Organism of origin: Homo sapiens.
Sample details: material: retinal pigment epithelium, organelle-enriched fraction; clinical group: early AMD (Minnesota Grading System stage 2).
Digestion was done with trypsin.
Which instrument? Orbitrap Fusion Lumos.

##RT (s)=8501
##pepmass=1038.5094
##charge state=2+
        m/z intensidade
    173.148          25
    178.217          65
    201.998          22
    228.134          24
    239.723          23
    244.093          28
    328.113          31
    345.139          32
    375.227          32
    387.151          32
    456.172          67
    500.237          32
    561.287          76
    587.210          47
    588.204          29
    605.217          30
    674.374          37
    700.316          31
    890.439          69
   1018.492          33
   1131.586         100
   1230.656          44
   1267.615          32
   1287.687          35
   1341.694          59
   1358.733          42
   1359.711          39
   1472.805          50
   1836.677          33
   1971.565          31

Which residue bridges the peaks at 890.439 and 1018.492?
The peaks are 128.053 apart, matching glutamine (Q) with residue mass 128.059.

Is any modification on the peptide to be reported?
No modifications to list.

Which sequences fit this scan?
ETDQMLQVLQESLGELDK 0.99

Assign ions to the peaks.
y3 (375.227) | y5 (561.287) | y6 (674.374) | y8 (890.439) | y9 (1018.492) | y10 (1131.586) | y11 (1230.656) | y12 (1358.733) | b5 (605.217) | y12-17 (1341.694) | b3-18 (328.113) | b4-18 (456.172) | b5-18 (587.210) | b5-17 (588.204) | internal QV (228.134) | internal DQ (244.093) | internal TDQ (345.139)